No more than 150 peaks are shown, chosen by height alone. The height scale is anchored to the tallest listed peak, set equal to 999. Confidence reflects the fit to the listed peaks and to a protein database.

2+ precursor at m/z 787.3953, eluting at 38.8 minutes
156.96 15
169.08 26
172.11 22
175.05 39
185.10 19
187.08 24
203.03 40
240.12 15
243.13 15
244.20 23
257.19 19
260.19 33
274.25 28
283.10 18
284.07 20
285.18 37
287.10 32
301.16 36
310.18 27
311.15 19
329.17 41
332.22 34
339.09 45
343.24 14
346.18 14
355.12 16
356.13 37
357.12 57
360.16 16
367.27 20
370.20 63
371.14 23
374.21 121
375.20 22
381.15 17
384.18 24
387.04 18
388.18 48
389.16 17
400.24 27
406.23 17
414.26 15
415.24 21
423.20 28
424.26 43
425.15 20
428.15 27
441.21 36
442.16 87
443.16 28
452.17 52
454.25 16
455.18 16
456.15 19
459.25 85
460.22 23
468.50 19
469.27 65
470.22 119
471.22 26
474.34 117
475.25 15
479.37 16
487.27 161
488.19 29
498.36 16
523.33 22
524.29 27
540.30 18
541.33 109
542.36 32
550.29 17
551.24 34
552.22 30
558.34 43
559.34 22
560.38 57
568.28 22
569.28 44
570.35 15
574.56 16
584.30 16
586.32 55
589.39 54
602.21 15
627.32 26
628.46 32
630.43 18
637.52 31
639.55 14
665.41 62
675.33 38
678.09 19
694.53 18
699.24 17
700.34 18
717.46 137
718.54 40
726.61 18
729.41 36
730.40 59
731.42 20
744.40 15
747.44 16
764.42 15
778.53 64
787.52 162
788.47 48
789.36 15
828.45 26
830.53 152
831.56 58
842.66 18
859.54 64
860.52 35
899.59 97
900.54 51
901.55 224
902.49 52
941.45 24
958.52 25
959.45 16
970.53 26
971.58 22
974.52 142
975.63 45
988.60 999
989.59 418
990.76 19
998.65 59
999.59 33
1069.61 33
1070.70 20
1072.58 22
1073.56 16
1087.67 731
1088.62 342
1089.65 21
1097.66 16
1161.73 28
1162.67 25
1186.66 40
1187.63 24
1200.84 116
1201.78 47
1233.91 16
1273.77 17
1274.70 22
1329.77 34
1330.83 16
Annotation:
ion	m/z
y2 +YK	310.18
y4 +HL	560.38
y5 +D	675.33
y7 +AL	859.54
y8 +D	974.52
y9 +L	1087.67
y10 +V	1186.66
b2 +AD	187.08
b3 +N	301.16
b4 +S	388.18
b5 +V	487.27
b9	899.59
y9-H2O	1069.61
b2-H2O	169.08
b3-NH3	284.07
b4-H2O	370.20
b5-H2O	469.27
b5-NH3	470.22
a5	459.25
b4 13C	389.16
b5-NH3 13C	471.22
b5 13C	488.19
y7 13C	860.52
b9 13C	900.54
y8 13C	975.63
y9 13C	1088.62
y10 13C	1187.63
Proposed sequence: ADNSVLDALDHLYK
Assignment confidence: confident
PTMs: none | Monoisotopic mass: 1572.7784 Da | Explained intensity: 30% | Order taken from the database: A1-D2, A8-L9, H11-L12, Y13-K14

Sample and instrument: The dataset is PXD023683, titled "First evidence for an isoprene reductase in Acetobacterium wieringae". Protein cleavage by trypsin. Fragmentation: HCD; instrument: Orbitrap Fusion Lumos. Low-resolution MS/MS; allow 0.5 m/z on fragment masses.